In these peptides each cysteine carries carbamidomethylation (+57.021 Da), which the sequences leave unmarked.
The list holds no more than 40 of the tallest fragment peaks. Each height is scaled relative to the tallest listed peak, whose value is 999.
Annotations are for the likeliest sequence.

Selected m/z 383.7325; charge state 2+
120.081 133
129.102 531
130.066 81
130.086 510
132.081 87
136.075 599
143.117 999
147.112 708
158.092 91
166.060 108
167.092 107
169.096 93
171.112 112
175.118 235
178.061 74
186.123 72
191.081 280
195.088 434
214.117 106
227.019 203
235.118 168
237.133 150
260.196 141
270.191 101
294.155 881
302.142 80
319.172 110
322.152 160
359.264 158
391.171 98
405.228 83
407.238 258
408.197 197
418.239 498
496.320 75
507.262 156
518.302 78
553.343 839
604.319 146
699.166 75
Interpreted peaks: 129.10 y1-H2O | 130.09 y1-NH3 | 147.11 y1 | 186.12 a2 | 214.12 b2 | 260.20 y2 | 294.16 internal GHV | 359.26 y3 | 407.24 internal IGHV | 408.20 b4 | 496.32 y4 | 507.26 b5 | 553.34 y5
Top hit: [Carbamyl]-GIGHVIK
Match probability: 0.75
Alternative assignments: none
Observed mass: 765.450 Da

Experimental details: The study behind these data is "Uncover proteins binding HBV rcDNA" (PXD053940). The sample material stems from Homo sapiens. Recorded for this sample: strain: HepG2-NTCP-K7; material: cell extract; time: 5 min; extract: streptavidin bead pull-down, urea elution. Enzyme: trypsin. Instrument: Orbitrap Exploris 480, HCD.